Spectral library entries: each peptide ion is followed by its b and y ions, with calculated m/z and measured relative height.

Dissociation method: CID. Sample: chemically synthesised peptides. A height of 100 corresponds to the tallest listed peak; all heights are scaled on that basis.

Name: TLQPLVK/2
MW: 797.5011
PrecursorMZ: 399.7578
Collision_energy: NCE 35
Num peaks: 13
147.113 3 y1
215.139 38 b2
246.181 1 y2
292.692 2 y5(2+)
343.198 8 b3
349.234 2 y6(2+)
359.265 1 y3
440.250 1 b4
456.318 30 y4
553.334 1 b5
584.377 100 y5
652.403 5 b6
697.461 1 y6

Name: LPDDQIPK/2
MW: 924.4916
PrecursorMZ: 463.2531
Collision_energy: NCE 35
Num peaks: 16
147.113 1 y1
211.144 3 b2
243.158 1 y4(2+)
244.166 10 y2
326.171 1 b3
357.250 1 y3
358.185 1 y6(2+)
406.711 100 y7(2+)
441.198 4 b4
485.308 3 y4
569.257 2 b5
600.335 2 y5
682.341 8 b6
715.362 18 y6
779.393 1 b7
812.415 16 y7

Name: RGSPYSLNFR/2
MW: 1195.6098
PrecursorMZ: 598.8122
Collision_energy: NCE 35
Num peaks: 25
175.119 15 y1
214.130 5 b2
281.143 1 b5(2+)
301.162 17 b3
322.187 16 y2
324.659 3 b6(2+)
381.201 3 b7(2+)
398.215 3 b4
400.208 2 y6(2+)
436.230 9 y3
438.222 3 b8(2+)
448.735 12 y7(2+)
492.251 3 y8(2+)
511.756 11 b9(2+)
549.314 12 y4
561.278 46 b5
636.346 27 y5
648.310 54 b6
761.394 71 b7
799.410 15 y6
875.437 100 b8
896.462 70 y7
983.495 38 y8
1022.505 50 b9
1040.516 100 y9

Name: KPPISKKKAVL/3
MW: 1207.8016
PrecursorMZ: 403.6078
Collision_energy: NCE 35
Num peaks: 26
132.102 2 y1
226.155 1 b2
231.170 1 y2
279.702 1 y5(2+)
302.207 1 y3
323.208 1 b3
326.213 7 b6(2+)
343.750 1 y6(2+)
387.266 1 y7(2+)
390.261 1 b7(2+)
430.302 1 y4
436.292 1 b4
443.808 1 y8(2+)
454.308 1 b8(2+)
489.827 1 b9(2+)
492.334 15 y9(2+)
523.324 1 b5
539.361 7 b10(2+)
540.861 100 y10(2+)
558.397 2 y5
651.419 1 b6
686.492 1 y6
773.524 1 y7
779.514 1 b7
886.608 1 y8
983.661 1 y9

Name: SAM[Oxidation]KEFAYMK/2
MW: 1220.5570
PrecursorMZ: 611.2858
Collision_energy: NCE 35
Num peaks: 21
278.153 12 y2
282.128 1 b5(2+)
306.112 4 b3
330.165 1 y5(2+)
391.181 2 b7(2+)
434.207 5 b4
441.217 22 y3
458.733 9 y7(2+)
512.254 15 y4
532.251 100 y8(2+)
538.233 7 b9(2+)
563.249 20 b5
567.770 19 y9(2+)
659.322 29 y5
710.318 7 b6
781.355 12 b7
788.365 44 y6
916.460 36 y7
944.418 17 b8
1063.495 8 y8
1075.459 24 b9

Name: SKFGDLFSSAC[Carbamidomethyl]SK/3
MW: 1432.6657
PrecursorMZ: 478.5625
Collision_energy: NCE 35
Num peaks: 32
147.113 6 y1
210.616 1 b4(2+)
216.134 21 b2
233.110 3 y4(2+)
234.145 4 y2
268.129 2 b5(2+)
276.626 8 y5(2+)
320.142 62 y6(2+)
324.671 7 b6(2+)
363.203 5 b3
393.676 45 y7(2+)
394.175 45 y3
398.205 72 b7(2+)
441.721 45 b8(2+)
450.218 15 y8(2+)
465.213 26 y4
485.237 4 b9(2+)
520.756 5 b10(2+)
535.251 9 b5
536.242 5 y10(2+)
552.245 50 y5
600.771 10 b11(2+)
609.777 28 y11(2+)
639.277 100 y6
644.287 10 b12(2+)
648.335 26 b6
673.824 5 y12(2+)
786.345 8 y7
795.404 28 b7
882.436 4 b8
969.468 1 b9
1014.456 1 y9

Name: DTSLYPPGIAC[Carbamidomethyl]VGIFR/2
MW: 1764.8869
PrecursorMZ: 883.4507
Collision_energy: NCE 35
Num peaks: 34
304.114 1 b3
322.187 1 y2
417.198 3 b4
435.271 1 y3
468.260 1 y8(2+)
492.293 2 y4
496.771 1 y9(2+)
545.297 4 y10(2+)
580.261 21 b5
591.361 1 y5
593.824 91 y11(2+)
675.355 12 y12(2+)
677.314 2 b6
731.897 1 y13(2+)
751.392 3 y6
774.367 1 b7
775.413 1 y14(2+)
822.429 8 y7
825.937 1 y15(2+)
831.388 1 b8
935.513 1 y8
944.472 4 b9
992.535 2 y9
1015.509 1 b10
1089.587 7 y10
1175.540 1 b11
1186.640 100 y11
1274.609 2 b12
1331.630 1 b13
1349.703 7 y12
1444.714 2 b14
1462.787 1 y13
1549.820 1 y14
1591.782 1 b15